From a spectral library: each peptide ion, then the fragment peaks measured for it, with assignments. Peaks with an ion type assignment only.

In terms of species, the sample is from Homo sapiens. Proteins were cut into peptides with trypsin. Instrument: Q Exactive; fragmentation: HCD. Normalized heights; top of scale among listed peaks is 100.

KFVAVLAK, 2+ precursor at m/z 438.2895
101.108[5] "a1"
120.081[21] "imm F"
129.102[100] "y1-H2O"
130.086[22] "y1-NH3"
147.113[29] "y1"
200.139[5] "y2-H2O"
201.123[7] "y2-NH3"
218.150[21] "y2"
259.144[6] "b2-NH3"
270.181[13] "internal-VAV"
276.171[4] "b2"
284.196[9] "internal-AVL"
318.181[19] "internal-FVA"
331.233[21] "y3"
355.234[8] "internal-AVLA"
383.264[5] "internal-VAVL"
417.249[11] "internal-FVAV"
429.250[5] "b4-NH3"
429.775[10] "prec-NH3++"
430.302[7] "y4"
446.275[5] "b4"
501.339[18] "y5"
528.316[5] "b5-NH3"
545.343[12] "b5"
600.406[36] "y6"
658.428[6] "b6"
747.474[43] "y7"
Est. probability: 99%

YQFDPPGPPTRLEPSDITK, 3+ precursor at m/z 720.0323
120.081[2] "imm F"
129.102[5] "y1-H2O"
130.086[3] "y1-NH3"
136.075[53] "imm Y"
147.113[5] "y1"
185.092[2] "internal-PS"
230.149[1] "y2-H2O"
248.160[9] "y2"
252.134[1] "internal-PPG"
264.134[2] "a2"
275.102[9] "b2-NH3"
292.129[28] "b2"
361.244[5] "y3"
391.160[2] "internal-QFD"
439.197[2] "b3"
537.196[2] "b4-NH3"
554.224[2] "b4"
660.354[6] "y6"
677.371[2] "y12++"
705.882[5] "y13++"
754.408[15] "y14++"
793.928[6] "y15-H2O++"
794.427[7] "y15-NH3++"
802.933[100] "y15++"
860.446[3] "y16++"
933.982[5] "y17++"
989.497[2] "y18-NH3++"
1353.739[2] "y12"
1410.752[2] "y13"
1411.757[2] "y13 13C"
1507.812[3] "y14"
Est. probability: 99%

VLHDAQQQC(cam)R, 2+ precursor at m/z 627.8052
110.071[54] "imm H"
175.119[9] "y1"
185.165[15] "a2"
213.160[4] "b2"
223.154[3] "internal-LH-CO"
251.150[7] "internal-LH"
253.093[23] "internal-HD"
318.121[2] "y2-NH3"
324.129[3] "internal-HDA"
332.207[5] "b3-H2O"
335.150[3] "y2"
350.218[18] "b3"
366.176[3] "internal-LHD"
452.187[3] "internal-HDAQ"
463.207[5] "y3"
465.245[8] "b4"
512.722[6] "y8-H2O++"
513.215[10] "y8-NH3++"
521.727[100] "y8++"
536.281[4] "b5"
578.268[13] "y9++"
591.265[10] "y4"
618.797[2] "prec-H2O++"
664.337[2] "b6"
702.299[2] "y5-NH3"
719.322[14] "y5"
773.335[2] "y6-NH3"
790.360[48] "y6"
888.358[4] "y7-NH3"
905.387[81] "y7"
1025.427[1] "y8-NH3"
1042.446[30] "y8"
1155.529[2] "y9"
Est. probability: 99%

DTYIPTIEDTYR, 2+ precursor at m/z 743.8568
102.055[2] "imm E"
136.075[49] "imm Y"
171.112[2] "internal-PT-CO"
175.119[5] "y1"
181.097[1] "internal-PT-H2O"
183.149[2] "internal-IP-CO"
189.087[2] "a2"
199.071[4] "b2-H2O"
199.107[2] "internal-PT"
211.144[2] "internal-IP"
217.082[6] "b2"
265.118[1] "internal-TY"
338.182[1] "y2"
352.150[2] "a3"
362.134[32] "b3-H2O"
380.145[11] "b3"
439.229[7] "y3"
497.744[6] "y8++"
554.253[3] "y4"
683.295[4] "y5"
796.382[5] "y6"
897.429[6] "y7"
976.471[5] "y8-H2O"
977.460[3] "y8-NH3"
994.481[100] "y8"
1107.567[4] "y9"
1270.627[2] "y10"
Est. probability: 99%

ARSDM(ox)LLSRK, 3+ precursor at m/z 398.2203
129.102[20] "y1-H2O"
130.086[7] "y1-NH3"
147.112[10] "y1"
211.118[8] "b2-NH3"
215.606[7] "b4++"
228.146[5] "b2"
244.141[4] "internal-RS"
252.168[10] "y4++"
289.123[18] "b5++"
357.224[5] "internal-LSR"
372.234[3] "y3-H2O"
373.219[10] "y3-NH3"
376.887[41] "prec-CH4SO+++"
390.245[98] "y3"
430.203[95] "b4"
485.318[4] "y4-H2O"
486.301[7] "y4-NH3"
503.329[100] "y4"
513.240[36] "b5-CH4SO"
577.238[72] "b5"
616.412[22] "y5"
626.324[16] "b6-CH4SO"
662.326[21] "a6"
690.321[22] "b6"
Est. probability: 99%